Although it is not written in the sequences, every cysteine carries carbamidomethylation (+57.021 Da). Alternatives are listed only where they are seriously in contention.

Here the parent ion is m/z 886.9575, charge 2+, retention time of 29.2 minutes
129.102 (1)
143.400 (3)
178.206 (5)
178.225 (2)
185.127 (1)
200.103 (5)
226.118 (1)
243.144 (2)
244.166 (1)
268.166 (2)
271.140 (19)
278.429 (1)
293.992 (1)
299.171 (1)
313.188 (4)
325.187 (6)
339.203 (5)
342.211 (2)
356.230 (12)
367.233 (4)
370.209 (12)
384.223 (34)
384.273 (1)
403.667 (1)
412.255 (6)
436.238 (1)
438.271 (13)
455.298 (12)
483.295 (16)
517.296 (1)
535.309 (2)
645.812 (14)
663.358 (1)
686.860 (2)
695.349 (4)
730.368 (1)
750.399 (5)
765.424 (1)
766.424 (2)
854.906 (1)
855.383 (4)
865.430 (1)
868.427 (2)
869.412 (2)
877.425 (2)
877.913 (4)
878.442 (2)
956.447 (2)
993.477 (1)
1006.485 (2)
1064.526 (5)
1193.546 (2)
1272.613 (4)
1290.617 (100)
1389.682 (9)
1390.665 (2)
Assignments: 1290.62: y12+ | 384.22: b5+ | 271.14: b4+ | 483.30: b6+ | 645.81: y12++ | 356.23: a5+ | 455.30: a6+ | 1389.68: y13+ | 750.40: y7+ | 200.10: b3+ | 1064.53: y10+ | 695.35: y13++ | 1272.61: y12-H2O+ | 878.44: precursor-NH3++ | 1390.67: y13+ iso1 | 243.14: a4+ | 535.31: y5+ | 1193.55: y11+ | 1006.49: b11-NH3+ | 436.24: y4+ | 865.43: y8+ | 993.48: y9+ | 663.36: y6+ | 185.13: internal AL | 129.10: y1-H2O+ | 517.30: y5-H2O+
Top hit: GAAALVPEAQDSQVTSTK
Estimated confidence: very strong, 99%
Close rivals: none found
PTMs: none; Calculated mass: 1771.8952 Da; Matched intensity: 73%; Bonds covered: 12 of 17; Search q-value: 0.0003; Observed mass: 1771.900 Da; Termini: one end was not made by the enzyme

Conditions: The measurements used Orbitrap Fusion ETD as the mass spectrometer and HCD for fragmentation. The peptides are synthetic standards.